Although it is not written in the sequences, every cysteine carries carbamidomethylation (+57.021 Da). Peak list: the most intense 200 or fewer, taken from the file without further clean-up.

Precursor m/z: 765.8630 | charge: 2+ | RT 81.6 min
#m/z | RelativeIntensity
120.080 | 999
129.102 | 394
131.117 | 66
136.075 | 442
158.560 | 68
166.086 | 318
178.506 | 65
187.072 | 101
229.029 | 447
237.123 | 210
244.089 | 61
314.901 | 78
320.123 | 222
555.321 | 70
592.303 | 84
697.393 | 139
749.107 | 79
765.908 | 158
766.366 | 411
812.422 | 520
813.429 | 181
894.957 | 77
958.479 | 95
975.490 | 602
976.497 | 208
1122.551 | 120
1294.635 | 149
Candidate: KLANQAADYFGDAF, near certain, 99%
Modifications: none
Error: -2.4 ppm
Matched intensity: 67%
Cleavages seen: 7 of 13
Protein: Programmed cell death 6-interacting protein (PDCD6IP, Q8WUM4)
Location: 215-228
Taxon: Homo sapiens
Measured neutral mass: 1529.711 Da
Order not shown by the fragments: K1-Q5, G11-D12
What each peak is:
immonium F: 120.080
immonium Y: 136.075
y1: 166.086
AD internal: 187.072
y2: 237.123
GDA internal: 244.089
FGD internal: 320.123
b5: 555.321
b7: 697.393
b8: 812.422
b8 13C: 813.429
b9-NH3: 958.479
b9: 975.490
b9 13C: 976.497
b10: 1122.551

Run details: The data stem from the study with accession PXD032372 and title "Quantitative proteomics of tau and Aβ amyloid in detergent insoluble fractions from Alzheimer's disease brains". Source species: Homo sapiens. Digestion was done with Lys-N. Instrument and fragmentation method: Orbitrap Eclipse, HCD.